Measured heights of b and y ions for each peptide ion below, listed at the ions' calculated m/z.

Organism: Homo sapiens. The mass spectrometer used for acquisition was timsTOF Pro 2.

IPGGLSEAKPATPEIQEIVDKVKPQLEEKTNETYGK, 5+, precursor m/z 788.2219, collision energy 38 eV
325.187 84 b4
367.198 41 y3
438.271 79 b5
468.245 55 y4
470.740 100 y8^2+
511.287 74 b11^2+
561.811 64 b12^2+
597.288 30 y5
610.338 53 b13^2+
654.346 55 b7
656.325 48 y11^2+
674.859 71 b14^2+
711.331 58 y6
725.383 48 b8
731.401 48 b15^2+
768.881 71 y13^2+
795.430 44 b16^2+
812.378 40 y7
832.928 40 y14^2+
853.478 20 b9
859.952 35 b17^2+
882.462 53 y15^2+
940.473 22 y8
946.510 40 y16^2+
1004.023 73 y17^2+
1023.541 24 b20^2+
1053.557 73 y18^2+
1069.516 9 y9
1087.589 48 b21^2+
1110.099 72 y19^2+
1174.621 53 y20^2+
1198.559 28 y10
1238.650 39 y21^2+
1311.643 8 y11
1408.240 82 y24^2+
1536.754 12 y13
1664.849 44 y14

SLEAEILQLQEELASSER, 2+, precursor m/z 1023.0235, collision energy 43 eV
304.162 33 y2
330.166 10 b3
391.194 18 y3
478.226 63 y4
530.246 100 b5
549.263 54 y5
643.330 51 b6
662.347 48 y6
756.414 40 b7
791.389 49 y7
884.472 42 b8
920.432 44 y8
997.556 10 b9
1048.491 63 y9
1125.615 40 b10
1161.575 38 y10
1254.658 38 b11
1289.633 40 y11
1402.717 35 y12
1515.801 62 y13
1567.821 22 b14
1654.853 21 b15

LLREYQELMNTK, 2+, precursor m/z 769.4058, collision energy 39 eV
248.160 44 y2
362.203 100 y3
383.277 20 b3
493.244 60 y4
512.319 38 b4
606.328 56 y5
675.382 86 b5
803.441 54 b6
863.429 42 y7
932.484 40 b7
1026.492 37 y8
1045.568 29 b8
1155.535 19 y9
1176.608 29 b9
1290.651 93 b10
1391.699 23 b11